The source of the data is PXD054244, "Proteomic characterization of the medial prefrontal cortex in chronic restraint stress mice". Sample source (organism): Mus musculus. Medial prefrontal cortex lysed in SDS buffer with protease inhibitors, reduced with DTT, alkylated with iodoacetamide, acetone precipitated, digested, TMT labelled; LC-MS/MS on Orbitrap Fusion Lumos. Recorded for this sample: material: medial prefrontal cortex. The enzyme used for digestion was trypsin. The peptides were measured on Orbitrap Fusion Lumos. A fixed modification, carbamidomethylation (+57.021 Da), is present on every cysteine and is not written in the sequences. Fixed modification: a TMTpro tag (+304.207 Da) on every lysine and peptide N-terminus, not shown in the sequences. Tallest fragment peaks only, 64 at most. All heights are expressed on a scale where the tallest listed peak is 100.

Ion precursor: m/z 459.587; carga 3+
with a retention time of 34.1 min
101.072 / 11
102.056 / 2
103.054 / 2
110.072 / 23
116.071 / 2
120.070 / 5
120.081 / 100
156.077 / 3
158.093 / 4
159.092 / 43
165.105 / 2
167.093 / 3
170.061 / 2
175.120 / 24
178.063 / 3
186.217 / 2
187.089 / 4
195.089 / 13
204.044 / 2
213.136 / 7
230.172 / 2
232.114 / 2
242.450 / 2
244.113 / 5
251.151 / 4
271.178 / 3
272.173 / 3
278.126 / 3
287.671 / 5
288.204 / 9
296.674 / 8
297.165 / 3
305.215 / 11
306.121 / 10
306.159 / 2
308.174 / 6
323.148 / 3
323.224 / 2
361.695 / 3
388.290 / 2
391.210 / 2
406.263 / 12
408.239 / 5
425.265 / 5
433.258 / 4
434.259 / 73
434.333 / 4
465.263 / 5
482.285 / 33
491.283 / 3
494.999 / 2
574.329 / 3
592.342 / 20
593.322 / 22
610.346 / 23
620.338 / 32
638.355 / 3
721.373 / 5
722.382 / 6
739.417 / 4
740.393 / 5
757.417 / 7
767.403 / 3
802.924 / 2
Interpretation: EWFQGHLR, secure, 99%
PTMs: only the fixed ones; Elemental formula: C58[13C]7H94N16[15N]2O15; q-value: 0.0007; Taxon: Mus musculus; Order taken from the database: none
Identified fragments: imm(F) 120.08, b1 434.26, imm(W) 159.09, y4 482.29, b2 620.34, y1 175.12, imm(H) 110.07, y5 610.35, y5-NH3 593.32, a2 592.34, GH internal 195.09, a1 406.26, imm(Q) 101.07, cleaved tag 305.22, y2 288.20, y6 757.42, y3++ 213.14, GHL internal 308.17, y3 425.27, y4-NH3 465.26, y6-NH3 740.39, y3-NH3 408.24, y1-NH3 158.09, a3 739.42, HL internal 251.15, y5-NH3++ 297.17, b3 767.40, GH-CO internal 167.09, y2-NH3 271.18, QGH internal 323.15, imm(E) 102.06